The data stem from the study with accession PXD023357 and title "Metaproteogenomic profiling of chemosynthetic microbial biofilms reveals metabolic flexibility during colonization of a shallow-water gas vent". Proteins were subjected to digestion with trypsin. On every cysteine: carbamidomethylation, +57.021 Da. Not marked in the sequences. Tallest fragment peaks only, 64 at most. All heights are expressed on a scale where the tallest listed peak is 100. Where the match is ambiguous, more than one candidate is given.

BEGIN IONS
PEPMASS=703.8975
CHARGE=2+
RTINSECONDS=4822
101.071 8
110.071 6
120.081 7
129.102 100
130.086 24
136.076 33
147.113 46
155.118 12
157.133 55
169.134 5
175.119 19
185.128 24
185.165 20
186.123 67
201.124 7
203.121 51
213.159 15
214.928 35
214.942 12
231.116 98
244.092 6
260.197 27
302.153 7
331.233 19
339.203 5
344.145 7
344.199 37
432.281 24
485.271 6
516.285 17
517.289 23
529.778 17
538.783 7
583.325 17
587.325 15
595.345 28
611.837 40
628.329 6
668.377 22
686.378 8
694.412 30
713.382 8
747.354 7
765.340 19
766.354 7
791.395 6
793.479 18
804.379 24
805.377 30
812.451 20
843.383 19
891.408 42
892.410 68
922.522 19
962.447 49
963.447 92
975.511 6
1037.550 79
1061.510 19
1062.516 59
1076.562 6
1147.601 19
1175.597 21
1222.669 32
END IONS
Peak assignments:
mz,ion
129.102,y1-H2O
130.086,y1-NH3
136.076,immonium Y
147.113,y1
157.133,a2
185.128,b2
260.197,y2
331.233,y3
344.145,internal-DEV
432.281,y4
485.271,b5
529.778,b10-H2O 2+
538.783,b10 2+
583.325,y10 2+
595.345,y5
611.837,y11 2+
668.377,y12 2+
694.412,y6
713.382,b7
793.479,y7
812.451,b8
922.522,y8
975.511,b9
1037.550,y9
1076.562,b10
1147.601,b11
1222.669,y11
Top hit: ALGKDEVVYTAIK
Match confidence: 99%
Modified residues: none | Formula: C64H107N15O20 | Error: -0.9 ppm | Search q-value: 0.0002 | Measured neutral mass: 1405.780 Da | Residues the ladder does not order: none
Probable co-eluting peptide: VMIVASGCAAAQAR (2+), giving y1 175.119, b2 231.116, b3 344.199, y5 516.285, y6 587.325, y7 747.354, y8 804.379, y9 891.408, y10 962.447, y11 1061.510